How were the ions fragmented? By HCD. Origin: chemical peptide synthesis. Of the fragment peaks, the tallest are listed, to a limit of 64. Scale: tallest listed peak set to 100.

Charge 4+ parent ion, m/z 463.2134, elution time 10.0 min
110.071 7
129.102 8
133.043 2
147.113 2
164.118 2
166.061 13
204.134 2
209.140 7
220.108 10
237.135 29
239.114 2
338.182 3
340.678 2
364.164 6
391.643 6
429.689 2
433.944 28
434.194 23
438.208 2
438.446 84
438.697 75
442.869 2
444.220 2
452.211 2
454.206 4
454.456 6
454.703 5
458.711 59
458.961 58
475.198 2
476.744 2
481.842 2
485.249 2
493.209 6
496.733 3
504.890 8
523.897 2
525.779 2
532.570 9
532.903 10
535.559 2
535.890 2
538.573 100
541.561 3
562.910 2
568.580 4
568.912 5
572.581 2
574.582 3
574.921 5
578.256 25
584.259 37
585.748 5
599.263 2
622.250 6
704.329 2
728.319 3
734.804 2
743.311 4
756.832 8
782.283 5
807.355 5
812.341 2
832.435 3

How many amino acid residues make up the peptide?
15 residues long.

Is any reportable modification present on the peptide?
Yes, namely carbamidomethylation on C10 and carbamidomethylation on C13.

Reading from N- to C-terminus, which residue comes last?
K = lysine.

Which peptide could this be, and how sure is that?
VHTGERPYKC[+57.0215]EEC[+57.0215]GK
Match confidence: very high

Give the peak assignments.
110.071  immonium H
129.102  y1-H2O
133.043  immonium C(cam)
147.113  y1
204.134  y2
209.140  a2
237.135  b2
239.114  int(HT)
338.182  b3
340.678  b6^2+
364.164  y3
391.643  y6^2+
438.446  y14^4+
438.697  y14^4+ isotope
442.869  y10^3+
444.220  int(TGER)
458.711  precursor-H2O^4+
458.961  precursor-NH3^4+
475.198  y4-H2O
493.209  y4
504.890  y12^3+
525.779  b9-H2O^2+
538.573  y13^3+
568.580  b14^3+
568.912  b14^3+ isotope
584.259  y14^3+
585.748  y9^2+
622.250  y5
728.319  y11^2+
756.832  y12^2+
782.283  y6
807.355  y13^2+